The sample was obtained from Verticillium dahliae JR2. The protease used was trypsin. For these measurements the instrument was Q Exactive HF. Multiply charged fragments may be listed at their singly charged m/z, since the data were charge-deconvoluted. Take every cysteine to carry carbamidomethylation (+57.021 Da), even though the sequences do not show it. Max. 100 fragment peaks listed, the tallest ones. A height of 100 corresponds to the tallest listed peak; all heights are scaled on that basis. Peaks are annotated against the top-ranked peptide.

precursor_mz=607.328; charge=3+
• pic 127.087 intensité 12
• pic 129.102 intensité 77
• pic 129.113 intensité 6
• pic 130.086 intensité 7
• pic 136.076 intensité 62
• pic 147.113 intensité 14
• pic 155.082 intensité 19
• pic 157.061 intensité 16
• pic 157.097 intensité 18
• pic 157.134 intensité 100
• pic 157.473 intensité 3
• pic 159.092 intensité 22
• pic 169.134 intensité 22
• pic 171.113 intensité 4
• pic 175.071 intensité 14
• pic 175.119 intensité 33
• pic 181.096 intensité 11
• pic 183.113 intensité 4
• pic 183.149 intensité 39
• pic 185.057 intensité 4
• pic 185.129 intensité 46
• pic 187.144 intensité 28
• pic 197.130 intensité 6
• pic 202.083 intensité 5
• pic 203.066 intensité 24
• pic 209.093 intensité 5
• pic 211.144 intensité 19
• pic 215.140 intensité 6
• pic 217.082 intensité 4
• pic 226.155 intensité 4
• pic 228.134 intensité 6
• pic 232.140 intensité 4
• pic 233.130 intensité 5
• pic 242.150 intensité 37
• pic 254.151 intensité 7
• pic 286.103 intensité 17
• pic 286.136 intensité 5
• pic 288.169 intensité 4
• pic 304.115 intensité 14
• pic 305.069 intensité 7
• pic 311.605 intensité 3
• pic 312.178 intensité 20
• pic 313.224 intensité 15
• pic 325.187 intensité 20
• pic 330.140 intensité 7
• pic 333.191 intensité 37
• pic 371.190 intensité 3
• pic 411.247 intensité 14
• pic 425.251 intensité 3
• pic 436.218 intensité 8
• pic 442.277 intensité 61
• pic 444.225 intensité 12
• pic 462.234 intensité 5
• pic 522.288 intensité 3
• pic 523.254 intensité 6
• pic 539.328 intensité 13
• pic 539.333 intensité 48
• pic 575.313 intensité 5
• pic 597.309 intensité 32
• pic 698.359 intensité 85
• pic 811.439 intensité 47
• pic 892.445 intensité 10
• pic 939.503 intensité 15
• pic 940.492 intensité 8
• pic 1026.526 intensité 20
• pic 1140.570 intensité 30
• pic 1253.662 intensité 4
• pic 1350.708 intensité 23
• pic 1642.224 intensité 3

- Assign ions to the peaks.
  y1 +R (175.119), y2 +H (312.178), y3 +V (411.247), y5 +GE (597.309), y6 +T (698.359), y7 +I (811.439), y8 +Q (939.503), y9 +S (1026.526), y10 +N (1140.570), y11 +I (1253.662), y12 +P (1350.708), b2 +AL (185.129), b3 +G (242.150), y4-NH3 (523.254), a2 (157.134), internal PIN (325.187), internal NSQ (330.140), imm(R) (129.113)

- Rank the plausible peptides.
  ALGVEPINSQITGEVHR (almost certain, 99%)

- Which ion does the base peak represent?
  Peak at m/z 157.134, assigned a2: the first 2 residues (AL), charge 1+, minus CO.

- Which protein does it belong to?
  D-lactate dehydratase (BJF96_g186, A0A2J8DST8), residues 246 to 262.

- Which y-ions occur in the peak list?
  y1, y2, y3, y5, y6, y7, y8, y9, y10, y11 and y12.